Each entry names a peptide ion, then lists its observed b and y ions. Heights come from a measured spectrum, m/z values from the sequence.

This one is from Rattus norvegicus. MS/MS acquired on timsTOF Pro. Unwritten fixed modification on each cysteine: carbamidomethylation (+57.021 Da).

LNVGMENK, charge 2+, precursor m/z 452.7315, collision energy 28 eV
791.372 / 220 y(7);
758.350 / 230 b(7);
677.329 / 646 y(6);
578.260 / 680 y(5);
521.239 / 999 y(4);
390.198 / 211 y(3);
384.224 / 98 b(4);
261.156 / 299 y(2);
228.134 / 343 b(2)

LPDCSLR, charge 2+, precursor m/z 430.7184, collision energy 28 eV
747.345 / 304 y(6);
650.293 / 905 y(5);
573.234 / 172 b(5);
535.266 / 999 y(4);
486.202 / 585 b(4);
326.171 / 390 b(3)

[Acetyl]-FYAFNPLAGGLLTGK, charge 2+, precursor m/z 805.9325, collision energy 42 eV
1258.715 / 472 y(13);
1040.610 / 721 y(11);
926.567 / 601 y(10);
895.435 / 240 b(7);
829.514 / 638 y(9);
716.430 / 518 y(8);
685.298 / 583 b(5);
645.393 / 537 y(7);
588.372 / 694 y(6);
571.255 / 370 b(4);
531.350 / 694 y(5);
418.266 / 749 y(4);
305.182 / 342 y(3);
204.134 / 999 y(2)

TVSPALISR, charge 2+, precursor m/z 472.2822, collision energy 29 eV
842.509 / 106 y(8);
743.441 / 999 y(7);
656.409 / 398 y(6);
559.356 / 592 y(5);
488.319 / 270 y(4);
456.245 / 327 b(5);
375.235 / 287 y(3)

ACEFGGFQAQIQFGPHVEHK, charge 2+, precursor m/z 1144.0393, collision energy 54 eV
1209.536 / 930 b(11);
950.484 / 291 y(8);
897.356 / 708 b(8);
803.416 / 902 y(7);
769.297 / 721 b(7);
746.394 / 791 y(6);
565.208 / 874 b(5);
508.186 / 999 b(4)

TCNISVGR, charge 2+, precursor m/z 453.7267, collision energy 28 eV
805.398 / 215 y(7);
645.368 / 518 y(6);
576.245 / 280 b(5);
531.325 / 399 y(5);
489.213 / 229 b(4);
418.241 / 999 y(4);
376.129 / 202 b(3);
331.209 / 348 y(3)

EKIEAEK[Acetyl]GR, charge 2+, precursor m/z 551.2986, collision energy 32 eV
972.547 / 43 y(8);
844.452 / 999 y(7);
731.368 / 518 y(6);
602.326 / 514 y(5);
571.309 / 282 b(5);
531.289 / 279 y(4);
500.271 / 311 b(4);
371.229 / 170 b(3)

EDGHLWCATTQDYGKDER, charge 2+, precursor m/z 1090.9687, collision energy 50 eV
1629.696 / 704 y(13);
1443.617 / 606 y(12);
1283.586 / 328 y(11);
898.351 / 999 b(7);
882.395 / 753 y(7);
767.368 / 934 y(6);
738.321 / 655 b(6);
439.157 / 901 b(4)

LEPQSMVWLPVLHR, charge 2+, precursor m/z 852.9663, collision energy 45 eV
1237.687 / 336 y(10);
1150.655 / 160 y(9);
1084.550 / 412 b(9);
1019.615 / 305 y(8);
971.466 / 427 b(8);
920.547 / 778 y(7);
785.386 / 450 b(7);
734.467 / 534 y(6);
686.318 / 602 b(6);
621.383 / 999 y(5);
555.277 / 351 b(5);
468.245 / 359 b(4);
425.262 / 701 y(3);
312.178 / 541 y(2)

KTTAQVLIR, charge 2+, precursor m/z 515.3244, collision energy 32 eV
901.547 / 999 y(8);
855.530 / 99 b(8);
800.499 / 549 y(7);
742.446 / 162 b(7);
699.451 / 435 y(6);
628.414 / 196 y(5);
530.293 / 114 b(5);
500.355 / 360 y(4);
402.235 / 124 b(4);
401.287 / 221 y(3)

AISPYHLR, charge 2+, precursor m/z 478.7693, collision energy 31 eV
772.410 / 563 y(6);
685.378 / 935 y(5);
588.325 / 999 y(4);
425.262 / 807 y(3);
272.160 / 986 b(3)

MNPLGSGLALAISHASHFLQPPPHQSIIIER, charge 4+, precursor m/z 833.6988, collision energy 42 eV
1286.722 / 260 y(11);
1281.701 / 173 y(23)^2+;
1246.182 / 385 y(22)^2+;
1189.640 / 291 y(21)^2+;
1120.586 / 433 b(22)^2+;
1092.616 / 71 y(9);
959.504 / 865 b(19)^2+;
950.015 / 472 y(16)^2+;
858.504 / 362 y(7);
837.970 / 440 y(14)^2+;
730.446 / 362 y(6);
643.864 / 621 y(11)^2+;
600.281 / 79 b(6);
595.338 / 810 y(10)^2+;
546.812 / 999 y(9)^2+;
513.249 / 370 b(5);
456.228 / 94 b(4);
343.143 / 519 b(3);
246.091 / 425 b(2)

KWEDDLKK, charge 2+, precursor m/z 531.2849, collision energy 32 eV
933.468 / 580 y(7);
915.457 / 487 b(7);
787.362 / 401 b(6);
747.388 / 717 y(6);
674.278 / 376 b(5);
559.251 / 675 b(4);
503.319 / 265 y(4);
388.292 / 717 y(3);
315.182 / 999 b(2)